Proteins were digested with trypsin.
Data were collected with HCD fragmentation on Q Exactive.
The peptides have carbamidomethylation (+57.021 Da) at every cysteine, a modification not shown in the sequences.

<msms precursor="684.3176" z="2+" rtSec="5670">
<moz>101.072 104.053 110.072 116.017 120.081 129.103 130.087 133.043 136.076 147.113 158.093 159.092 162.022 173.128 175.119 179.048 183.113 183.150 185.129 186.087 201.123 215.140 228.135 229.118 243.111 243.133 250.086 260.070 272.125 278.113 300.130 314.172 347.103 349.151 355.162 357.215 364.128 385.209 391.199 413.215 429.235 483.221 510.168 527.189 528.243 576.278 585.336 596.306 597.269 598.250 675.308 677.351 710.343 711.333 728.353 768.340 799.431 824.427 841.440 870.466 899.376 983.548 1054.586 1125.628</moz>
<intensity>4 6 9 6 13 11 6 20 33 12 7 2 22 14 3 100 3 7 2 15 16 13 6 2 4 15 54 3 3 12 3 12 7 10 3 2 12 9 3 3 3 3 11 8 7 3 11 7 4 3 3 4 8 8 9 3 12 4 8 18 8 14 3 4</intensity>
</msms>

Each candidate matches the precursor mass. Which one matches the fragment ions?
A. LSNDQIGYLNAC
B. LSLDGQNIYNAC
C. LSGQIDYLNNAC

LSLDGQNIYNAC (B). Number of matched b and y ions: 5 for A, 8 for B and 4 for C.

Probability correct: 99%
Identified fragments: 179.048 y1; 250.086 y2; 364.128 y3; 527.189 y4; 201.123 b2; 429.235 b4; 728.353 b7; 841.440 b8; 347.103 y3-NH3; 510.168 y4-NH3; 183.113 b2-H2O; 596.306 b6-H2O; 710.343 b7-H2O; 711.333 b7-NH3; 173.128 a2; 675.308 parent-H2O++; 158.093 int GQ-CO; 186.087 int GQ; 228.135 int NI; 229.118 int LD; 243.111 int QN; 278.113 int YN; 300.130 int GQN; 349.151 int YNA; 391.199 int NIY; 413.215 int GQNI; 101.072 immonium Q; 133.043 immonium C(cam); 136.076 immonium Y